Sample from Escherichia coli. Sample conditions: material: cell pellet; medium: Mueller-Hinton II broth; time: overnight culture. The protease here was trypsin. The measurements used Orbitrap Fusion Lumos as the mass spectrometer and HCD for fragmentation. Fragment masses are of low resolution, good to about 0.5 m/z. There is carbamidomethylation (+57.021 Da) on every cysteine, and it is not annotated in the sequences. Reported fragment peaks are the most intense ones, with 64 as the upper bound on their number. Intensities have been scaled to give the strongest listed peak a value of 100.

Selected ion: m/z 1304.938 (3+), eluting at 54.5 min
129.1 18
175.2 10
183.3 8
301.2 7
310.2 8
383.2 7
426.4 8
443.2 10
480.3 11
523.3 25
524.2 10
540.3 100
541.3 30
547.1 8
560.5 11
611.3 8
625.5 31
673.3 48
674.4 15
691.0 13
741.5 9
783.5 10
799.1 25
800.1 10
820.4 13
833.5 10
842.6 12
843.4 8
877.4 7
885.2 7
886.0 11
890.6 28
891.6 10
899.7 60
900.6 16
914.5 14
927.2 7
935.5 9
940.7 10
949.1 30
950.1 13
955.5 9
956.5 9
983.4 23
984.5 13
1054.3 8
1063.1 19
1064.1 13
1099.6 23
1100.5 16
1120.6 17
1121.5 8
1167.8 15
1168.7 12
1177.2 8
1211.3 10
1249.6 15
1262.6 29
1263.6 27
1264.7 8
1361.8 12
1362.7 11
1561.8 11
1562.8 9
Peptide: TREGNDFYHEMTDSNVIDKVSLVYGQMNEPPGNR (prob. 99%)
Modified residues: none
Matched intensity: 71%
Bond coverage: 21 of 33
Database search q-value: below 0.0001
Protein: ATP synthase subunit beta (atpD, P0ABB6)
Residues: 184-217
Explained peaks: y1 175.2; y4 443.2; y5-17 523.3; y5-17 13C 524.2; y5 540.3; y5 13C 541.3; b10(2+) 625.5; b6 673.3; b6 13C 674.4; b11(2+) 691.0; b12(2+) 741.5; y7 783.5; b13(2+) 799.1; b7 820.4; b14(2+) 842.6; b15(2+) 899.7; y8 914.5; b16(2+) 949.1; a8 955.5; b8 983.4; b8 13C 984.5; b18(2+) 1063.1; y10 1099.6; y10 13C 1100.5; b9 1120.6; b9 13C 1121.5; b20-18(2+) 1167.8; b21-18(2+) 1211.3; b10 1249.6; y11 1262.6; y11 13C 1263.6; y12 1361.8; y12 13C 1362.7; y14 1561.8; y14 13C 1562.8